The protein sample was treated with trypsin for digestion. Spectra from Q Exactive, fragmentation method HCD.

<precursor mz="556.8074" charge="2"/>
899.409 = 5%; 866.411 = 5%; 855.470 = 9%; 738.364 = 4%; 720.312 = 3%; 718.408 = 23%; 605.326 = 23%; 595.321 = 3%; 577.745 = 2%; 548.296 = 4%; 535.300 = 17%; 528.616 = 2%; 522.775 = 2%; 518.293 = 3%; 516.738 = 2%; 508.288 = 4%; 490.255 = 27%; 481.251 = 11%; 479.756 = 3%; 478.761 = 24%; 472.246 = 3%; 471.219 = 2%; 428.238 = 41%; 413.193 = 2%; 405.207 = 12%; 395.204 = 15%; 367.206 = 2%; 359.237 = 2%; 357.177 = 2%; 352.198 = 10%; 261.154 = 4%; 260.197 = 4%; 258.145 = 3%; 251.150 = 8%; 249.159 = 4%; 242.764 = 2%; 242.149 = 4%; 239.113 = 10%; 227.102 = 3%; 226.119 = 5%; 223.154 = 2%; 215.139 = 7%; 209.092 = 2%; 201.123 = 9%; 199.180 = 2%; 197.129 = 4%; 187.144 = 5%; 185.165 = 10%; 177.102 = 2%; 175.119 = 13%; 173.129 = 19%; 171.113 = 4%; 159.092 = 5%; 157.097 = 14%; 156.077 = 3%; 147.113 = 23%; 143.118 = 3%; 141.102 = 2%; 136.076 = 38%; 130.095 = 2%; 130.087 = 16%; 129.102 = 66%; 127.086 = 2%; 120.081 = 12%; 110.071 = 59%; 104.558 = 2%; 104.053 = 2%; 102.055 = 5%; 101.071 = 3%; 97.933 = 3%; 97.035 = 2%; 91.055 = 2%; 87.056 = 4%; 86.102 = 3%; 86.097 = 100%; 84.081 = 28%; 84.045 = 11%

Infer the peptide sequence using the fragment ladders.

The precursor ion at m/z 556.8074 carries charge 2+, so its neutral mass is 1111.600 Da.

From the C-terminus, the y series, with water plus one proton (19.018) as its origin:
y1 147.113: +128.095 = K
y2 261.154: +114.041 = N
y4 405.207: +144.053 = possibly G + S
y5 518.293: +113.086 = L/I
y6 605.326: +87.033 = S
y7 718.408: +113.082 = L/I
y8 855.470: +137.062 = H
Final y -> MH+: 257.14 = possibly E + K, or R + T

b ladder from the N-terminus, baseline proton = 1.007:
b? 157.097: +156.090 = possibly R, or G + V
b? 258.145: +101.048 = T
b? 395.204: +137.059 = H
b? 508.288: +113.084 = L/I
b? 595.321: +87.033 = S

That gives {156.090}THLSL{144.053}NK; these steps do not settle the rest. Each L may be isoleucine.

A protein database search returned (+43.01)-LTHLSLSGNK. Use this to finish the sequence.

The gap of 156.090 is (+43.01)-L, calculated 156.090.
The gap of 144.053 is SG, calculated 144.053.
Calculated mass 1111.599 Da; observed 1111.600 Da.

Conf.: 0.85
Peaks accounted for:
84.081,imm. K-NH3
86.097,imm. L/I
87.056,imm. N
110.071,imm. H
129.102,a1
130.087,y1-NH3
147.113,y1
157.097,b1
173.129,int(LS-CO)
201.123,int(LS)
223.154,int(HL-CO)
239.113,int(TH)
251.150,int(HL)
258.145,b2
261.154,y2
352.198,int(THL)
367.206,a3
395.204,b3
405.207,y4
428.238,y8++
478.761,y9++
508.288,b4
518.293,y5
548.296,precursor-NH3++
595.321,b5
605.326,y6
718.408,y7
855.470,y8